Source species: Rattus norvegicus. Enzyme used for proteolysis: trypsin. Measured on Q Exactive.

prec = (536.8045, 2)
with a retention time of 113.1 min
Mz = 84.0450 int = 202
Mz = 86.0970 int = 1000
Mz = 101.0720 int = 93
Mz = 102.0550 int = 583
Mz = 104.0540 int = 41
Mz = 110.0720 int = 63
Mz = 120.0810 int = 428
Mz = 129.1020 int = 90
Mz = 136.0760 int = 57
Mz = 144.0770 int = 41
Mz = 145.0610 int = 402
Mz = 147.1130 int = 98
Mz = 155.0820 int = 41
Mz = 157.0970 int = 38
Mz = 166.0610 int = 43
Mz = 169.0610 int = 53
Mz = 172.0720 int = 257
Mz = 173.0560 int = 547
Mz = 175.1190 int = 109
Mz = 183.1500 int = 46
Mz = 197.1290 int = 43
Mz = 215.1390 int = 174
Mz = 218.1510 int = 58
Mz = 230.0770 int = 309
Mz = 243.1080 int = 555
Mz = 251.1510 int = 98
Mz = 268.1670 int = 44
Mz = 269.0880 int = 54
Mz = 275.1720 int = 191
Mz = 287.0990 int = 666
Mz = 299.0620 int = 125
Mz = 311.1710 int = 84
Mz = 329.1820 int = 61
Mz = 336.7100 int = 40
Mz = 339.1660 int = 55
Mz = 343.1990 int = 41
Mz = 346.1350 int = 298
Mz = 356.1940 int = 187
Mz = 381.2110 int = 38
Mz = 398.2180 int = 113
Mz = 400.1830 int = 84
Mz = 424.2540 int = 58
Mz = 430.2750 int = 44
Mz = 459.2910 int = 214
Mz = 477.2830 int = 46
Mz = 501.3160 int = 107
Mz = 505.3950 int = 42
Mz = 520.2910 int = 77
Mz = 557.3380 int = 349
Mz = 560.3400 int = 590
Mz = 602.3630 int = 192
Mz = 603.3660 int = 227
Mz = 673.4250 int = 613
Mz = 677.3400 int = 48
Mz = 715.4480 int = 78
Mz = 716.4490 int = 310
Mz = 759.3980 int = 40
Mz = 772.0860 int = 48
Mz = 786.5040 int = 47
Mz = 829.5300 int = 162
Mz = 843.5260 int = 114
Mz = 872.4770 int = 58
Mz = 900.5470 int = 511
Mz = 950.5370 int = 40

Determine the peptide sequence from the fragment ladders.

Precursor m/z 536.8045 at 2+ works out to 1071.594 Da neutral mass.

Reading from the C-terminal end, the y series starts at water plus a proton (19.018):
y1 147.1130: +128.0952 = K
y2 218.1510: +71.0380 = A
y3 275.1720: +57.0210 = G
y5 459.2910: +184.1190 = a gap, perhaps A + L/I
y6 560.3400: +101.0490 = T
y7 673.4250: +113.0850 = L/I
y8 786.5040: +113.0790 = L/I
y9 843.5260: +57.0220 = G
y10 900.5470: +57.0210 = G
From the final y ion to the whole peptide (MH+): 172.05 = a gap, perhaps D + G

Here is the b series, read from the N-terminus and starting from a proton (1.007):
b 173.0560: +172.0487 = a gap, perhaps D + G
b 230.0770: +57.0210 = G
b 287.0990: +57.0220 = G
b 400.1830: +113.0840 = L/I

What the steps support is <172.0487>GGLLT<184.1190>GAK; they leave the rest open. Any L could be I.

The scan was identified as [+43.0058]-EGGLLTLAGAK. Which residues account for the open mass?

[+43.0058]-E weighs 172.048, for the gap of 172.0487.
LA weighs 184.121, for the gap of 184.1190.
Whole peptide: calculated 1071.592 Da, measured 1071.594.

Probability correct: 90%
Annotated peaks: 84.0450 [immonium E-H2O], 86.0970 [immonium L/I], 102.0550 [immonium E], 129.1020 [y1-H2O], 145.0610 [a1], 147.1130 [y1], 173.0560 [b1], 197.1290 [int. LT-H2O], 215.1390 [int. LT], 218.1510 [y2], 230.0770 [b2], 269.0880 [b3-H2O], 275.1720 [y3], 287.0990 [b3], 329.1820 [y4-NH3], 343.1990 [int. TLAG], 400.1830 [b4], 459.2910 [y5], 560.3400 [y6], 673.4250 [y7], 786.5040 [y8], 843.5260 [y9], 900.5470 [y10]